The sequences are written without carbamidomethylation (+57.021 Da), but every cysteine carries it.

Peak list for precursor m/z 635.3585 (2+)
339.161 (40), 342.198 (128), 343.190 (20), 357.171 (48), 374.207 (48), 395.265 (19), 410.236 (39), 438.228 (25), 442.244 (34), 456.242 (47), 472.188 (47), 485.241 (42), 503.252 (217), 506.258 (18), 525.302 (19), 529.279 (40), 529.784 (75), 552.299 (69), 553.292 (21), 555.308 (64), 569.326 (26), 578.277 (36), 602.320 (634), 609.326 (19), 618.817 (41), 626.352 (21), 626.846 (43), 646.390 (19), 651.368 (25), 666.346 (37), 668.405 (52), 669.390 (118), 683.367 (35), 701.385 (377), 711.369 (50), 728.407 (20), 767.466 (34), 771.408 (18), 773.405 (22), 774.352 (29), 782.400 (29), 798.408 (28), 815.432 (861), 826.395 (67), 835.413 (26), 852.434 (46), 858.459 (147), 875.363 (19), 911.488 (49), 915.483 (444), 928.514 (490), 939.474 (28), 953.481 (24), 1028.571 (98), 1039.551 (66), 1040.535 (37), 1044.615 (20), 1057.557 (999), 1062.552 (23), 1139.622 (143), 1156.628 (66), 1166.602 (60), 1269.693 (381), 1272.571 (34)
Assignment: LVELNVVEQAR, firm
PTMs: none
Error: -5.0 ppm
Bond coverage: 8 of 10
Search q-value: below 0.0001
Source protein: Carbonic anhydrase (PDIGIT_LOCUS6564, A0A9W4UEG3)
Neutral mass: 1268.702 Da
Order taken from the database: Q9-R11
Fragment matches:
339.161 40 unknown
342.198 128 b3
343.190 20 unknown
357.171 48 unknown
374.207 48 y3
395.265 19 unknown
410.236 39 unknown
438.228 25 unknown
442.244 34 unknown
456.242 47 y8-NH3 2+
472.188 47 unknown
485.241 42 y4-H2O
503.252 217 y4
506.258 18 unknown
525.302 19 unknown
529.279 40 y9 2+
529.784 75 unknown
552.299 69 b5-NH3
553.292 21 unknown
555.308 64 unknown
569.326 26 b5
578.277 36 unknown
602.320 634 y5
609.326 19 unknown
618.817 41 unknown
626.352 21 prec-H2O 2+
626.846 43 prec-NH3 2+
646.390 19 unknown
651.368 25 b6-NH3
666.346 37 unknown
668.405 52 b6
669.390 118 unknown
683.367 35 y6-H2O
701.385 377 y6
711.369 50 unknown
728.407 20 unknown
767.466 34 b7
771.408 18 unknown
773.405 22 unknown
774.352 29 unknown
782.400 29 unknown
798.408 28 y7-NH3
815.432 861 y7
826.395 67 unknown
835.413 26 unknown
852.434 46 unknown
858.459 147 unknown
875.363 19 unknown
911.488 49 y8-NH3
915.483 444 unknown
928.514 490 y8
939.474 28 unknown
953.481 24 unknown
1028.571 98 unknown
1039.551 66 y9-H2O
1040.535 37 y9-NH3
1044.615 20 unknown
1057.557 999 y9
1062.552 23 unknown
1139.622 143 y10-NH3
1156.628 66 y10
1166.602 60 unknown
1269.693 381 unknown
1272.571 34 unknown

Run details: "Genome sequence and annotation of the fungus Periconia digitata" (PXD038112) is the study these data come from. The sample was prepared from Periconia digitata. Recorded for this sample: strain: Y3 (CNCM I-4278); material: mycelium. Enzyme: trypsin. Mass spectrometer: timsTOF Pro.